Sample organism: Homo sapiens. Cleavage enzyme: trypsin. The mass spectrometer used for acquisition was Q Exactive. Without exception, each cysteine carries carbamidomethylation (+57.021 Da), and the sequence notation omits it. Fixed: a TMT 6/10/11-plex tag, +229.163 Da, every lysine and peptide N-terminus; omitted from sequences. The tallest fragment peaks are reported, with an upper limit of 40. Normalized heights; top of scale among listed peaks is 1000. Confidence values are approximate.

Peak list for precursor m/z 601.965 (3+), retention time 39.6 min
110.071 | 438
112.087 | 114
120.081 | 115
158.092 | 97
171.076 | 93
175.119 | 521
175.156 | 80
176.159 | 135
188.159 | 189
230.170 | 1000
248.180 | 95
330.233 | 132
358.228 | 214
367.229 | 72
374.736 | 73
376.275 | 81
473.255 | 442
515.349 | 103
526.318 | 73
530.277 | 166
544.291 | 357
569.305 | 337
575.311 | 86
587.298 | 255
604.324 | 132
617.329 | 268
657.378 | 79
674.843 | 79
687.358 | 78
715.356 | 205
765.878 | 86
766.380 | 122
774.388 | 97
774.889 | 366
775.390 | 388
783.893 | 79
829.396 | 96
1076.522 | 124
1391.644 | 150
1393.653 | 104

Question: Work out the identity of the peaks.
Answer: 175.119 y(1), 358.228 b(1), 473.255 b(2), 530.277 b(3), 587.298 b(4), 715.356 b(5), 829.396 b(6), 158.092 y(1)-NH3, 515.349 y(2)-NH3, 374.736 y(4)-H3PO4^2, 617.329 y(9)-H3PO4^2, 674.843 y(10)-H3PO4^2, 330.233 a(1), 687.358 a(5), 569.305 prec-H3PO4^3, 112.087 Imm-R-NH3, 120.081 Imm-F, 230.170 cleaved tag

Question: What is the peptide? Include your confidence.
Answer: QDGGQNES[+79.9663]FKR
How sure: confident

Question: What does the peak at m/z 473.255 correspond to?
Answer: The peak at m/z 473.255 is assigned to b(2), which represents the first 2 residues (QD), charge 1+.

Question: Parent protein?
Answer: Probable ATP-dependent RNA helicase DDX46 (DDX46, Q7L014), residues 921 to 931.

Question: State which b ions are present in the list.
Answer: b1, b2, b3, b4, b5 and b6.